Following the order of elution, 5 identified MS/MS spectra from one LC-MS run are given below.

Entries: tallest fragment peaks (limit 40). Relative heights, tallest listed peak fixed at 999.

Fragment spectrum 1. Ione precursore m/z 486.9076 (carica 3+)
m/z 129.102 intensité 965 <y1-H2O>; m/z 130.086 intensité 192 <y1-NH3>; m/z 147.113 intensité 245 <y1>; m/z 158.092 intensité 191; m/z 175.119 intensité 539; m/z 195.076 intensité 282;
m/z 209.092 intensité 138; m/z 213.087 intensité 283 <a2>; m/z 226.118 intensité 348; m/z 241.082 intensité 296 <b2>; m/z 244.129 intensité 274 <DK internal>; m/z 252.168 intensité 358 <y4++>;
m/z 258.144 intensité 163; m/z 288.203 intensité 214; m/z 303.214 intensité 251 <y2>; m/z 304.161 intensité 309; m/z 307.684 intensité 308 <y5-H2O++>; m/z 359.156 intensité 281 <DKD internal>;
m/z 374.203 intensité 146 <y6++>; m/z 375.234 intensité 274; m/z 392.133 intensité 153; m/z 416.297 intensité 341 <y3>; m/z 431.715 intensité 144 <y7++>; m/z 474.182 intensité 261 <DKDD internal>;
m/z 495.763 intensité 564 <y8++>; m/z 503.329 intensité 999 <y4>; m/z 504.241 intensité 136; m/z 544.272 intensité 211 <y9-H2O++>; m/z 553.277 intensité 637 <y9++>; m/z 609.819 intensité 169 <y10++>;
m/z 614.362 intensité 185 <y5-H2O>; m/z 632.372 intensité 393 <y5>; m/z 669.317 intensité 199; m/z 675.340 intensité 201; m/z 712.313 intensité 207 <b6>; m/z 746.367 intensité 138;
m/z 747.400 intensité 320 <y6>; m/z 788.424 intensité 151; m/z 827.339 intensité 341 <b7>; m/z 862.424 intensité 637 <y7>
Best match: [Gln->pyro-Glu]-QELDKDDESLRK [firm, 99%]
Molecular formula: C60H99N17O25
Source protein: Rho GDP-dissociation inhibitor 1 (ARHGDIA, P52565)
Location: 39-50
Residues the ladder does not order: Q1-E2

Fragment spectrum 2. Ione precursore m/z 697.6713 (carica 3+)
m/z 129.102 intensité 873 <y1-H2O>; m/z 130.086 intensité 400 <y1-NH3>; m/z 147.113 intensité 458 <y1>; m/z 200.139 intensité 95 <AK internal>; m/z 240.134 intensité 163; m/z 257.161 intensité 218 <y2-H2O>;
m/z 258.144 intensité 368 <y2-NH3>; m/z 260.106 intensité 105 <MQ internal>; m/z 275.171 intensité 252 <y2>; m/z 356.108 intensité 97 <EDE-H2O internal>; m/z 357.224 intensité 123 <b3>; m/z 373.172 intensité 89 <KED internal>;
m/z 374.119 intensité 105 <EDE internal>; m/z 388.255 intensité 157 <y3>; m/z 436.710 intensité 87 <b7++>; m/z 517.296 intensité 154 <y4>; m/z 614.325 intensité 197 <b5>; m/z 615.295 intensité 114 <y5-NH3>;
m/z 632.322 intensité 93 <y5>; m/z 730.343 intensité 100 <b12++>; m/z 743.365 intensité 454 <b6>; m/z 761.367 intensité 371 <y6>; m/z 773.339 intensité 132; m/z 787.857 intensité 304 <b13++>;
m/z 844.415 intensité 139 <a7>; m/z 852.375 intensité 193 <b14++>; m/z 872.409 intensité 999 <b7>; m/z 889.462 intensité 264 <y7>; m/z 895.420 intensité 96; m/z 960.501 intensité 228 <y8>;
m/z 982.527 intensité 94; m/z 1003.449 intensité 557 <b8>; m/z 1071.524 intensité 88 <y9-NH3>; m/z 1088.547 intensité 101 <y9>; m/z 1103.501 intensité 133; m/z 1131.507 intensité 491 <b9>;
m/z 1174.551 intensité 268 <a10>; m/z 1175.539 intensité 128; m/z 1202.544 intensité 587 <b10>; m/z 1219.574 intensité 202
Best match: VTRQEEEMQAKEDELQK [firm, 99%]
Molecular formula: C85H143N25O34S
Source protein: Myosin-11 (MYH11, P35749)
Location: 847-863
Residues the ladder does not order: V1-R3, Q4-E5

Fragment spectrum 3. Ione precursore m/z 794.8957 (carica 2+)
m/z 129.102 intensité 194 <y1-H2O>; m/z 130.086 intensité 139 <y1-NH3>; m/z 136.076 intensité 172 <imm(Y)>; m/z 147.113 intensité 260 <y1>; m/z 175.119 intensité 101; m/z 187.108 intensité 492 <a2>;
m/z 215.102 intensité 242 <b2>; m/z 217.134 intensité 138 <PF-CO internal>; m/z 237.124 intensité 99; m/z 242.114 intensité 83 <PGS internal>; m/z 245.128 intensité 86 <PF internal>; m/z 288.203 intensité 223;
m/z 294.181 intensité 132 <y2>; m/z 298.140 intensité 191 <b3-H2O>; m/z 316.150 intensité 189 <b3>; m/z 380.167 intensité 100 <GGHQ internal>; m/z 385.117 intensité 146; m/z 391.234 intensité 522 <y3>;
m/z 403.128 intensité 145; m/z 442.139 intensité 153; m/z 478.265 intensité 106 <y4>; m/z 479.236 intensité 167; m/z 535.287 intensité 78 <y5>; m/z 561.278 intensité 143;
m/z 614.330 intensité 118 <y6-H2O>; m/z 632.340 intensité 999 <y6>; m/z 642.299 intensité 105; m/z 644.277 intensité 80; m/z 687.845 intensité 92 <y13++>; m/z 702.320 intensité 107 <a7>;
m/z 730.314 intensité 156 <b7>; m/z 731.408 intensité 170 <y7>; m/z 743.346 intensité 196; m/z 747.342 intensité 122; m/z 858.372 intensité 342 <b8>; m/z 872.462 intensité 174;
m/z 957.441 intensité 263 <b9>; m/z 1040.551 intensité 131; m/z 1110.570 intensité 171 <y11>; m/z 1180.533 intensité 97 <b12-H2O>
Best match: N[Deamidated]VTYGGHQVPGSPFK [firm, 99%]
Molecular formula: C72H105N19O22
Source protein: Filamin-A (FLNA, P21333)
Location: 1425-1439
Residues the ladder does not order: N1-V2, G5-H7

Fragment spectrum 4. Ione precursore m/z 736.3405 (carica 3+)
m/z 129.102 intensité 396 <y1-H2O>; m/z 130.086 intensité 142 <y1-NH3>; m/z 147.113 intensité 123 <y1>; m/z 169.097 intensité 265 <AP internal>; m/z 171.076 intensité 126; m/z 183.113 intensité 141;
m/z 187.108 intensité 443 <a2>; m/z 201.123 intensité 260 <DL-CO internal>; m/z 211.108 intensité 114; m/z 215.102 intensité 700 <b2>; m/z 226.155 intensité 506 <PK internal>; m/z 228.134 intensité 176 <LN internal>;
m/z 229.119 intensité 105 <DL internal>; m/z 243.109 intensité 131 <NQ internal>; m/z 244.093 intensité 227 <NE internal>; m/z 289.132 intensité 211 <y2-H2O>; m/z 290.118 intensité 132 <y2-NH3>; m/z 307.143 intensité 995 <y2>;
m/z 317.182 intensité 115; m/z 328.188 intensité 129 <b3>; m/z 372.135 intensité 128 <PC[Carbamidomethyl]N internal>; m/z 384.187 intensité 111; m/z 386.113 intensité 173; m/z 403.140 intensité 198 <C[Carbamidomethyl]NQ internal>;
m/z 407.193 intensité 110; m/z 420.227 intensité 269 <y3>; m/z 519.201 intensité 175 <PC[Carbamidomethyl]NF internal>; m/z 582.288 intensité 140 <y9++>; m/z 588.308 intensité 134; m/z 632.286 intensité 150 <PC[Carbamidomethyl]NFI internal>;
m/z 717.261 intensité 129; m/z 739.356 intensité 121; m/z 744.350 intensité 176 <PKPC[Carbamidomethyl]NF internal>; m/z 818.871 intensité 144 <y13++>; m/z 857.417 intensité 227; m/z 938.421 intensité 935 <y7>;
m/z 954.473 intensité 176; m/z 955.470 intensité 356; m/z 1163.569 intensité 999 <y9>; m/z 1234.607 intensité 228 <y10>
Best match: VDLNEC[Carbamidomethyl]NQAPKPC[Carbamidomethyl]NFIC[Carbamidomethyl]K [firm, 99%]
Molecular formula: C92H147N27O30S3
Source protein: Fibrillin-1 (FBN1, P35555)
Location: 2443-2460
Residues the ladder does not order: V1-D2, N4-E5, C6-Q8, P10-K11, P12-F15

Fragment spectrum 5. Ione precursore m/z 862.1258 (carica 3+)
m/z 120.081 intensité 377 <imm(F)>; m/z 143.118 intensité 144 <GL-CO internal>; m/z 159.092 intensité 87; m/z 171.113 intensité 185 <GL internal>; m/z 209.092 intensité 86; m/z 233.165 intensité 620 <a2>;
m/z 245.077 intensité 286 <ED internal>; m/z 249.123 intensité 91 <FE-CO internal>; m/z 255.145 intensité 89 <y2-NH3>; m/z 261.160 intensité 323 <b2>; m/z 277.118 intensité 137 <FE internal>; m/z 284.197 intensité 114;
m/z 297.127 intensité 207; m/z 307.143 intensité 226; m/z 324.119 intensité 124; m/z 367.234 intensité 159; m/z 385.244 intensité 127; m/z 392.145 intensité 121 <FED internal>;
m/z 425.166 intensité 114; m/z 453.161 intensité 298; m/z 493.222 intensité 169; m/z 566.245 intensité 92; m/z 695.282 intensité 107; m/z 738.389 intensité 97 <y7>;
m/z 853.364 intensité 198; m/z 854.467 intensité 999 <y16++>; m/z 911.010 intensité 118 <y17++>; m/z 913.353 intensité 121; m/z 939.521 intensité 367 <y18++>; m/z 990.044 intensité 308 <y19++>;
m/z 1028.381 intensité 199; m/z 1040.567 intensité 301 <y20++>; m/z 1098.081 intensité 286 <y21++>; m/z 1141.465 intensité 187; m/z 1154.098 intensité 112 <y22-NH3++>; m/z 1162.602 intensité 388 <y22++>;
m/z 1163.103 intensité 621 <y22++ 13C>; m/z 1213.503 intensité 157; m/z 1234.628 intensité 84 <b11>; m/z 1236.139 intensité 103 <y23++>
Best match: IFEDTTGLPLFVGSVRNPNPSAPR [good, 90%]
Molecular formula: C116H182N32O35
Source protein: Alpha-2-antiplasmin (SERPINF2, P08697)
Location: 419-442
Residues the ladder does not order: P9-F11, V12-N17, P18-R24
Probably mixed in: QPDELLDSMSDWC[Carbamidomethyl]K [z=2] - y2 307.143; y3 493.222; y5 695.282; y7 913.353; y8 1028.381; y9 1141.465

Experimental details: organism=Homo sapiens. Conditions of this sample: clinical group: histologically normal; time: adult; material: gallbladder; extract: basic reversed-phase peptide fractionation; method: basic reversed-phase fractionation, LTQ Orbitrap Elite; fraction: 09. Fragmented by HCD.